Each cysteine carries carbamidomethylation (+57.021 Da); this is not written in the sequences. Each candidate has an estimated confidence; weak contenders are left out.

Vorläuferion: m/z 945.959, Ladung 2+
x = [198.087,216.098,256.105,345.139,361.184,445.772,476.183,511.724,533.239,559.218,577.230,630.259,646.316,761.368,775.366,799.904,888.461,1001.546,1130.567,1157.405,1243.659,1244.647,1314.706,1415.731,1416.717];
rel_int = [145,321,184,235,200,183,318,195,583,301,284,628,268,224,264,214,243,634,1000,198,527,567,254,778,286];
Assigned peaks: 361.184 y3 +EGR; 533.239 y5 +GD; 646.316 y6 +L; 775.366 y7 +E; 888.461 y8 +L; 1001.546 y9 +L; 1130.567 y10 +E; 1243.659 y11 +I; 1314.706 y12 +A; 345.139 b3 +(ac)-SSQ; 476.183 b4 +M; 577.230 b5 +T; 761.368 b7 +AI; 1415.731 b13; 559.218 b5-H2O; 630.259 b6-H2O; 198.087 SQ-H2O internal; 216.098 SQ internal
Best candidate: (ac)-SSQMTAIELLELGDEGR (prob. 99%)
Modifications: acetylation on the N-terminus
Chemical formula: C78H131N21O31S
Monoisotopic mass: 1889.9041 Da
Matched intensity: 80%
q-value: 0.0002
From protein: NADH dehydrogenase [ubiquinone] 1 subunit C2 (LOC113497614, A0A7E5VXK5)
Protein positions: 2-18
Precursor neutral mass: 1889.903 Da

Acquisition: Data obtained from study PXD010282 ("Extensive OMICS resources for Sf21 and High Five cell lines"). The study covers Spodoptera frugiperda and Trichoplusia ni. Sample conditions: strain: High Five; material: cells; extract: tryptic peptides, high pH reversed-phase prefractionated; method: MaxQuant Andromeda peak list, HCD FTMS. Protease: trypsin. Fragment m/z values are singly charged equivalents where a charge could be assigned, and as recorded otherwise.